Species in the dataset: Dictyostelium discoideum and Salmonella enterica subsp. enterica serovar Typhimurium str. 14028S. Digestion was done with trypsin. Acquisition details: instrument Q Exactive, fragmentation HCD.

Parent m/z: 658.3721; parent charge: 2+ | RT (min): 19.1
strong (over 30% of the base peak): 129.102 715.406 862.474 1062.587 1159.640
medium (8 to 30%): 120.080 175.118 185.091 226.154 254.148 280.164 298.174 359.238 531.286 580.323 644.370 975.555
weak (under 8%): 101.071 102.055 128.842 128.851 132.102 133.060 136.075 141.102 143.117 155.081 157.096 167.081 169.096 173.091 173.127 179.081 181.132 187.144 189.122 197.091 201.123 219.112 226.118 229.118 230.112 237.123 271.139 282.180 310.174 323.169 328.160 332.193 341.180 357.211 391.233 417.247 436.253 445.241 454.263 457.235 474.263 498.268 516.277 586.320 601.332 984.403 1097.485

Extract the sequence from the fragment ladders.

Since the precursor at m/z 658.3721 has charge 2+, its neutral mass is 1314.730 Da.

y ladder, read from the C-terminal end, beginning with water plus a proton (19.018):
y1 175.118: +156.100 = R
y3 359.238: +184.120 = possibly A + L/I
y4 474.263: +115.025 = D
y5 531.286: +57.023 = G
y6 644.370: +113.084 = L/I
y7 715.406: +71.036 = A
y8 862.474: +147.068 = F
y9 975.555: +113.081 = L/I
y10 1062.587: +87.032 = S
y11 1159.640: +97.053 = P
The gap from the last y ion to the whole peptide (MH+) is 156.10, which corresponds to V with the terminal +57.02

b series read N-terminus first; origin at a proton (1.007):
b1 157.096: +156.089 = V with the terminal +57.02
b2 254.148: +97.052 = P
b3 341.180: +87.032 = S
b4 454.263: +113.083 = L/I
b5 601.332: +147.069 = F

Together the steps give (+57.02)-VPSLFALGD<gap 184.120>R, with each open stretch written as its mass. Each L may be isoleucine.

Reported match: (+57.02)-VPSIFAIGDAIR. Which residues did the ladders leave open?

- AI: calculated 184.121, observed 184.120
The peptide's calculated mass is 1314.730 Da.

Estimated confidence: 85%
Assigned peaks:
  129.102 a1
  862.474 y8
  1159.640 y11
  1062.587 y10
  715.406 y7
  531.286 y5
  359.238 y3
  644.370 y6
  975.555 y9
  120.080 imm(F)
  185.091 PS internal
  175.118 y1
  298.174 PSI internal
  280.164 PSI-H2O internal
  254.148 b2
  226.154 a2
  580.323 y11^2+
  201.123 SI internal
  341.180 b3
  167.081 PS-H2O internal
  436.253 b4-H2O
  323.169 b3-H2O
  157.096 b1
  516.277 PSIFA internal
  454.263 b4
  445.241 PSIF internal
  474.263 y4
  173.127 SI-CO internal
  601.332 b5
  332.193 IFA internal
  219.112 FA internal
  457.235 y4-NH3